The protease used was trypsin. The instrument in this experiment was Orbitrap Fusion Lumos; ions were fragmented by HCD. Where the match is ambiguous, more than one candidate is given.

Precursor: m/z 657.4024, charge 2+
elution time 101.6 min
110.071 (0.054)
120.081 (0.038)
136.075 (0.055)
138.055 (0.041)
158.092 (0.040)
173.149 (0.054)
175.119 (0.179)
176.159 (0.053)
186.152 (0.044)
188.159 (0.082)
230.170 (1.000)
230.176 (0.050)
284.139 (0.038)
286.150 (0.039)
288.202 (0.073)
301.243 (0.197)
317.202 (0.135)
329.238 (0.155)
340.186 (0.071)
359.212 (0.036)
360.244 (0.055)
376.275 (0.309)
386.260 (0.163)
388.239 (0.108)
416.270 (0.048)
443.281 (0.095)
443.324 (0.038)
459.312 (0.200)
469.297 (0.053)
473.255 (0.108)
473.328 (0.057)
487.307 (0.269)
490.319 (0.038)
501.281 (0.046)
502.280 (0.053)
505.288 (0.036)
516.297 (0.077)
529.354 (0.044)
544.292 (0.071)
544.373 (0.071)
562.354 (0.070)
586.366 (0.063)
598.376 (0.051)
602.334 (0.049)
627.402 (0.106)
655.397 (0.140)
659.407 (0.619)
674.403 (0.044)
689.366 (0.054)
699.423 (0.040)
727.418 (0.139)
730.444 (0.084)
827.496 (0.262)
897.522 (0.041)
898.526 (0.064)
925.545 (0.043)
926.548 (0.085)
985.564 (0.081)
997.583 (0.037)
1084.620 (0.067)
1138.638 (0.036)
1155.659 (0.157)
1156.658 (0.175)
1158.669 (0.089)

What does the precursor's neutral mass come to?
1312.790 Da. Working: subtract the proton mass 1.00728 from the m/z, then multiply by 2.

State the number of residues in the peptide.
The peptide has 8 residues.

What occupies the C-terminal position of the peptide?
K, that is, lysine.

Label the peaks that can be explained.
y1 = 376.275 | y2 = 562.354 | y3 = 659.407 | y4 = 730.444 | y5 = 827.496 | y7 = 985.564 | b1 = 329.238 | b2 = 386.260 | b3 = 487.307 | b5 = 655.397 | b3-H2O = 469.297 | a1 = 301.243 | a3 = 459.312 | a5 = 627.402 | whole tag = 230.170

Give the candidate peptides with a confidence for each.
[TMT6plex]-VGTPAPWK[TMT6plex] [very high, 99%]
Another precursor seems to contribute: [TMT6plex]-SAPLEIGLQR, charge 2, m/z 656.89; its peaks: y1 = 175.119 | b2 = 388.239 | y5 = 586.366 | b4 = 598.376 | b5 = 727.418 | b7 = 897.522 | y8 = 925.545